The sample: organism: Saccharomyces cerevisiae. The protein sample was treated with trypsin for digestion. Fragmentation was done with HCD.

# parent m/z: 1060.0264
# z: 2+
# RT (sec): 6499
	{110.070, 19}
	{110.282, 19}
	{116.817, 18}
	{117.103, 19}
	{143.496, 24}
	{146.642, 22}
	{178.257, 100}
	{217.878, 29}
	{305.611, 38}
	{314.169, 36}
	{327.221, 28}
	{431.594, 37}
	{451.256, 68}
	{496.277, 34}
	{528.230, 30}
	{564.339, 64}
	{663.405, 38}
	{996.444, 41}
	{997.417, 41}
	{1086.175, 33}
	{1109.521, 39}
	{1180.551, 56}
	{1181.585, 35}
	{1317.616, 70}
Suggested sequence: AELFLDIHAIYEEQQGSR, 90%
Calculated monoisotopic mass: 2118.0382 Da; Matched intensity: 28%; Bonds covered: 5 of 17; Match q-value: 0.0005; Precursor neutral mass: 2118.038 Da; Specificity: one end was not made by the enzyme
Fragment assignments: {"imm H": 110.07, "b3": 314.17, "y8": 996.44, "y9": 1109.52, "y10": 1180.55, "y11": 1317.62}